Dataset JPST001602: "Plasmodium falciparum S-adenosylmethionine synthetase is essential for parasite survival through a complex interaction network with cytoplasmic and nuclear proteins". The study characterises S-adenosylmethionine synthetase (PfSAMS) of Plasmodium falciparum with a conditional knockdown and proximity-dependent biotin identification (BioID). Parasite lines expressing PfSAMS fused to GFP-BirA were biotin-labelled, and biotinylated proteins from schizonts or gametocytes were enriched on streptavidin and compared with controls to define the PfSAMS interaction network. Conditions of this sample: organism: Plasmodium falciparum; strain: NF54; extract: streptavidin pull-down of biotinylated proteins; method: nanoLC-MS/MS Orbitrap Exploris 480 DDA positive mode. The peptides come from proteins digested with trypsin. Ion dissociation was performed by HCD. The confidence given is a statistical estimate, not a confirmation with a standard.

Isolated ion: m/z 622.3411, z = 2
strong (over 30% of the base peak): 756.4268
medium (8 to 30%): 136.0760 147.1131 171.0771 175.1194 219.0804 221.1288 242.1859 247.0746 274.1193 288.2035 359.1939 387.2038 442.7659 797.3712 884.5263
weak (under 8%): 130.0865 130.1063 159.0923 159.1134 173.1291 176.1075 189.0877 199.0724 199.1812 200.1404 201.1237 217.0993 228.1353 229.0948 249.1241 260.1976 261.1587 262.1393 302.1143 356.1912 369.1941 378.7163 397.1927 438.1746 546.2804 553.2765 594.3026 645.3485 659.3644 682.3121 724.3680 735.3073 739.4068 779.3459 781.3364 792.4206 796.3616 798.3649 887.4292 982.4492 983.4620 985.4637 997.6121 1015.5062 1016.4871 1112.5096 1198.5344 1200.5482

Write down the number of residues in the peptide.
Length: 10 residues.

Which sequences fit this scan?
{"DMIKPIEEIR": "99%"}

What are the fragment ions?
175.1194 [y1], 219.0804 [a2], 242.1859 [int. IK], 247.0746 [b2], 288.2035 [y2], 378.7163 [y6++], 442.7659 [y7++], 546.2804 [y4], 659.3644 [y5], 739.4068 [y6-NH3], 756.4268 [y6], 884.5263 [y7], 997.6121 [y8]

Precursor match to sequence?
Taking 622.3394 as the calculated m/z, the error equals +2.8 ppm.

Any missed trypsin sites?
None.

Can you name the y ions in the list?
y1, y2, y4, y5, y6, y7 and y8.